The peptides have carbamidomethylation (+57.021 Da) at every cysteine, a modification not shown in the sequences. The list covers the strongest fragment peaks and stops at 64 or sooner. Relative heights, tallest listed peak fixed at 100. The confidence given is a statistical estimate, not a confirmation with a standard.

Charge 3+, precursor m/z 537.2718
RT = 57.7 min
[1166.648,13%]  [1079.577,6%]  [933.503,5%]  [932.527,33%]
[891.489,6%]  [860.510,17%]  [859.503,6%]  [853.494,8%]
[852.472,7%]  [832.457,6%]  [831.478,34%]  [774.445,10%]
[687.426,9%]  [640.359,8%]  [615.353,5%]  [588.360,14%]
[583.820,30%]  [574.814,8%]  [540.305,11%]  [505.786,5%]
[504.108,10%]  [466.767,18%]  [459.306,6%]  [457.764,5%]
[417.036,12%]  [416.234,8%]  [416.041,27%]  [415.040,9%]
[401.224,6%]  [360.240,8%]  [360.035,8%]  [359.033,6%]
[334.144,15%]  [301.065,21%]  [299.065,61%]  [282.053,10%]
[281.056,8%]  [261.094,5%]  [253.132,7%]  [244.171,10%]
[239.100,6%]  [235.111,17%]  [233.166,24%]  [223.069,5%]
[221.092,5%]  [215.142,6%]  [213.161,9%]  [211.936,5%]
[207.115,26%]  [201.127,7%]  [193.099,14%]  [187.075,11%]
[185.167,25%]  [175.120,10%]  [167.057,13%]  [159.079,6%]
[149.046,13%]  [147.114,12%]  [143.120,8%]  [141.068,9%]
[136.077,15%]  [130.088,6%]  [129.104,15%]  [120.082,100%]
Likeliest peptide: EDTLMEYLENPKK
Estimated confidence: 0.50
Next best: other (0.50)
Fragment annotation:
[1166.648,13%] [unassigned]  [1079.577,6%] [unassigned]  [933.503,5%] [unassigned]  [932.527,33%] [unassigned]
[891.489,6%] [y7]  [860.510,17%] [unassigned]  [859.503,6%] [unassigned]  [853.494,8%] [unassigned]
[852.472,7%] [unassigned]  [832.457,6%] [unassigned]  [831.478,34%] [unassigned]  [774.445,10%] [unassigned]
[687.426,9%] [unassigned]  [640.359,8%] [unassigned]  [615.353,5%] [y5]  [588.360,14%] [unassigned]
[583.820,30%] [unassigned]  [574.814,8%] [unassigned]  [540.305,11%] [unassigned]  [505.786,5%] [unassigned]
[504.108,10%] [unassigned]  [466.767,18%] [unassigned]  [459.306,6%] [unassigned]  [457.764,5%] [unassigned]
[417.036,12%] [unassigned]  [416.234,8%] [unassigned]  [416.041,27%] [unassigned]  [415.040,9%] [unassigned]
[401.224,6%] [unassigned]  [360.240,8%] [unassigned]  [360.035,8%] [unassigned]  [359.033,6%] [unassigned]
[334.144,15%] [unassigned]  [301.065,21%] [unassigned]  [299.065,61%] [unassigned]  [282.053,10%] [unassigned]
[281.056,8%] [unassigned]  [261.094,5%] [unassigned]  [253.132,7%] [unassigned]  [244.171,10%] [unassigned]
[239.100,6%] [unassigned]  [235.111,17%] [unassigned]  [233.166,24%] [unassigned]  [223.069,5%] [unassigned]
[221.092,5%] [unassigned]  [215.142,6%] [unassigned]  [213.161,9%] [unassigned]  [211.936,5%] [unassigned]
[207.115,26%] [unassigned]  [201.127,7%] [unassigned]  [193.099,14%] [unassigned]  [187.075,11%] [unassigned]
[185.167,25%] [unassigned]  [175.120,10%] [unassigned]  [167.057,13%] [unassigned]  [159.079,6%] [unassigned]
[149.046,13%] [unassigned]  [147.114,12%] [y1]  [143.120,8%] [unassigned]  [141.068,9%] [unassigned]
[136.077,15%] [imm(Y)]  [130.088,6%] [y1-17]  [129.104,15%] [y1-18]  [120.082,100%] [unassigned]

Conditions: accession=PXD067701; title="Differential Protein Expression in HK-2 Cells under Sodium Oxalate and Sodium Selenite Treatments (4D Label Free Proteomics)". The sample derives from Homo sapiens. Experimental condition: strain: HK-2; material: cells. Cleavage enzyme: trypsin. Instrument used: Q Exactive. Fragmentation used: HCD.